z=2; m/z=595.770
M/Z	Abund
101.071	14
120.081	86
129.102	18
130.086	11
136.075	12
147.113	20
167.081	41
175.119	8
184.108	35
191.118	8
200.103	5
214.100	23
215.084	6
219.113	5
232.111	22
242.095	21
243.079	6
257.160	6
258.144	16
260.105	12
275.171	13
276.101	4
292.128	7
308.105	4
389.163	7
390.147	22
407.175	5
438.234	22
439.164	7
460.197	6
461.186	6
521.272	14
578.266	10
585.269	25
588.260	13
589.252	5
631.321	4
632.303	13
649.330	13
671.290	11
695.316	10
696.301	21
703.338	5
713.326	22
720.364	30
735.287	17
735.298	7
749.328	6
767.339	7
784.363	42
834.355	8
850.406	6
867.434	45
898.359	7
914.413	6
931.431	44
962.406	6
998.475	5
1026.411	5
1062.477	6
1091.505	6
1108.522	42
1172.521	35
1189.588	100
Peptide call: QMFAQM(+15.99)YQK
ID confidence: 99%
Modifications: oxidation on M6
Formula: C52H79N13O15S2
Intensity explained: 63%
Cleavages seen: 8 of 8
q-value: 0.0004
Residues the ladder does not order: none
Fragment matches: a1 = 101.071; immonium F = 120.081; y1-H2O = 129.102; y1-NH3 = 130.086; immonium Y = 136.075; y1 = 147.113; int. FA-CO = 191.118; int. AQ = 200.103; int. FA = 219.113; a2 = 232.111; b2-H2O = 242.095; b2-NH3 = 243.079; y2-H2O = 257.160; y2-NH3 = 258.144; b2 = 260.105; y2 = 275.171; int. QM(+15.99) = 276.101; int. YQ = 292.128; b3-H2O = 389.163; b3-NH3 = 390.147; b3 = 407.175; y3 = 438.234; int. QM(+15.99)Y = 439.164; b4-H2O = 460.197; b4-NH3 = 461.186; y4-CH4SO = 521.272; y4 = 585.269; b5-H2O = 588.260; y5-CH4SO = 649.330; y5-NH3 = 696.301; y5 = 713.326; y6-CH4SO = 720.364; b6-H2O = 735.298; y6-NH3 = 767.339; y6 = 784.363; y7-CH4SO = 867.434; b7-H2O = 898.359; y7-NH3 = 914.413; y7 = 931.431; y8-CH4SO = 998.475; b8-H2O = 1026.411; y8 = 1062.477

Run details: The proteins had been digested by trypsin. Measurements were performed with Orbitrap Fusion Lumos as the instrument.